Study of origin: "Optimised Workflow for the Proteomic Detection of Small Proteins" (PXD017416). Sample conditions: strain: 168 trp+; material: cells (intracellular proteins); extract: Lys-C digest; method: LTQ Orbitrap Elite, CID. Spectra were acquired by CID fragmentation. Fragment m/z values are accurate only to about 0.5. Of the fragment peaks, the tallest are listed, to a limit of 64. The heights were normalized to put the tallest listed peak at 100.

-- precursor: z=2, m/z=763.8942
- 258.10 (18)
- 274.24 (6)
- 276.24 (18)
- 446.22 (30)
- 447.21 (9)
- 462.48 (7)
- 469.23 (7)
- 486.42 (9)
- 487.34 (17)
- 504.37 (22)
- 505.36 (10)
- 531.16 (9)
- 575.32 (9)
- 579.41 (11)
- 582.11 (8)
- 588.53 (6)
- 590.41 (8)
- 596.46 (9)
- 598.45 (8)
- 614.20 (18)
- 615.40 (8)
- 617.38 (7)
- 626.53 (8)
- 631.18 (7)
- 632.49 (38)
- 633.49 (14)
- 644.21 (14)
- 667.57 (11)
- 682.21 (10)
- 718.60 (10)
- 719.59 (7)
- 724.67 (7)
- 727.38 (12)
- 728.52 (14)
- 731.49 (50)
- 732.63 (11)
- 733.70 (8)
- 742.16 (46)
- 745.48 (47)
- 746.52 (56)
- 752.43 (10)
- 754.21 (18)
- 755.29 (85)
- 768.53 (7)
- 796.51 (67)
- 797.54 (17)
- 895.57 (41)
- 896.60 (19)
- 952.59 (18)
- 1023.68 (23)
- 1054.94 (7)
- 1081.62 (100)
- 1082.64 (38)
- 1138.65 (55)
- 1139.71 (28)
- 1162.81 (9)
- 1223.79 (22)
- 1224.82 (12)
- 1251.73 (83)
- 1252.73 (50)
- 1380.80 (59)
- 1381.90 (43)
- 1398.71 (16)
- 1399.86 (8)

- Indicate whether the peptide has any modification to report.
  No reportable modification.

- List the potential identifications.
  {"TFVRYEVGEGIEK": "firm, 99%"}

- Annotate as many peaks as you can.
  276.24 y2 +EK, 446.22 y4 +GI, 575.32 y5 +E, 632.49 y6 +G, 731.49 y7 +V, 1023.68 y9 +YE, 590.41 y10 2+ +R, 504.37 b4, 667.57 b5 +Y, 796.51 b6 +E, 895.57 b7 +V, 952.59 b8 +G, 1081.62 b9 +E, 1138.65 b10 +G, 1251.73 b11 +I, 626.53 b11 2+, 1380.80 b12 +E, 486.42 b4-H2O, 487.34 b4-NH3, 617.38 b11-H2O 2+, 768.53 a6, 755.29 precursor-H2O 2+, 447.21 y4 iso1, 505.36 b4 iso1, 633.49 y6 iso1, 732.63 y7 iso1, 797.54 b6 iso1, 896.60 b7 iso1, 1082.64 b9 iso1, 1139.71 b10 iso1, 1252.73 b11 iso1, 1381.90 b12 iso1

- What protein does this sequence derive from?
  Elongation factor Ts (tsf, P80700), residues 266 to 278.

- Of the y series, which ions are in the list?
  y2, y4, y5, y6, y7, y9 and y10.